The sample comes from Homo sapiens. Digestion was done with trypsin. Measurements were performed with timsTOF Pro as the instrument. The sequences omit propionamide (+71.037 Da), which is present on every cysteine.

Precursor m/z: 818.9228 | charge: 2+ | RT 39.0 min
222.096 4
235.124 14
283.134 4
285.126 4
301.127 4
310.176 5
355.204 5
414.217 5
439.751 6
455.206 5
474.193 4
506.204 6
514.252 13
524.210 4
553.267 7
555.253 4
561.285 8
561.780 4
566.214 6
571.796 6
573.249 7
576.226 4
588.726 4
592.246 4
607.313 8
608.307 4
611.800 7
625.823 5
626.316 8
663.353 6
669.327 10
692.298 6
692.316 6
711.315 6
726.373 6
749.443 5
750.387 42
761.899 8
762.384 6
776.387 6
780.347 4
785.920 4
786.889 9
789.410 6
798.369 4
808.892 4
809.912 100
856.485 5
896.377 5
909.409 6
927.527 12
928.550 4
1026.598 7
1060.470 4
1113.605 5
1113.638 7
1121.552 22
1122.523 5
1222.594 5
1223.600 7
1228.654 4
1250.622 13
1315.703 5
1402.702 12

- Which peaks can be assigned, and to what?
  856.485 y7, 927.527 y8, 1026.598 y9, 1113.638 y10, 1228.654 y11, 1315.703 y12, 1402.702 y13, 750.387 y14^2+, 524.210 b5, 909.409 b9, 455.206 b9^2+, 506.204 b5-H2O, 692.298 b7-H2O, 809.912 p-H2O^2+, 573.249 int. PSSDSV

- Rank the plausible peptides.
  HPSSDSVAQTPELLR, confident, 99%